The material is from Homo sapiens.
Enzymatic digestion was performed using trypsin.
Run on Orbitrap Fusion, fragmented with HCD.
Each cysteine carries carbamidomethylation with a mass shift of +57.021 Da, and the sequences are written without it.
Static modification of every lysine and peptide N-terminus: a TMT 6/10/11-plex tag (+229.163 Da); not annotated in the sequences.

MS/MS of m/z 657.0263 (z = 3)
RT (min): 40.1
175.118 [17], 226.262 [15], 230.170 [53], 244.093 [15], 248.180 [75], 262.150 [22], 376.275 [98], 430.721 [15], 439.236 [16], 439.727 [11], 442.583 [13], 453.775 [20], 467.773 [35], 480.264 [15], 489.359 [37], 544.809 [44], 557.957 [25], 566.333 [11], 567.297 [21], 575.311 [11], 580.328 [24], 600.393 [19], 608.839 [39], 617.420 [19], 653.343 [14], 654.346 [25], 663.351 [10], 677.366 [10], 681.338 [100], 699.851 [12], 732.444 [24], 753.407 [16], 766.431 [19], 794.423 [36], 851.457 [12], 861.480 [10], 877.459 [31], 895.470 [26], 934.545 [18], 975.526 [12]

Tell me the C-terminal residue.
It is lysine (K).

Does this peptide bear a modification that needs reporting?
Negative.

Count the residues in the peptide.
It has 13 residues.

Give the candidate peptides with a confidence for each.
SYSNITVNEDQIK
Assignment confidence: 0.99

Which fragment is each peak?
- 230.170: cleaved tag
- 244.093: int. NE
- 376.275: y1
- 480.264: b2
- 489.359: y2
- 567.297: b3
- 600.393: y3-NH3
- 617.420: y3
- 653.343: a4
- 681.338: b4
- 732.444: y4
- 766.431: a5
- 794.423: b5
- 861.480: y5
- 877.459: b6-H2O
- 895.470: b6
- 975.526: y6

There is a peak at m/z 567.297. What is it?
The peak at m/z 567.297 is b3: the first 3 residues (SYS), charge 1+.

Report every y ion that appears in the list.
y1, y2, y3, y4, y5 and y6.

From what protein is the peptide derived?
A-kinase anchor protein 9 (AKAP9, Q99996), residues 477 to 489.

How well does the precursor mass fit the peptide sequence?
Theoretical m/z = 657.0263, thus error = +0.1 ppm.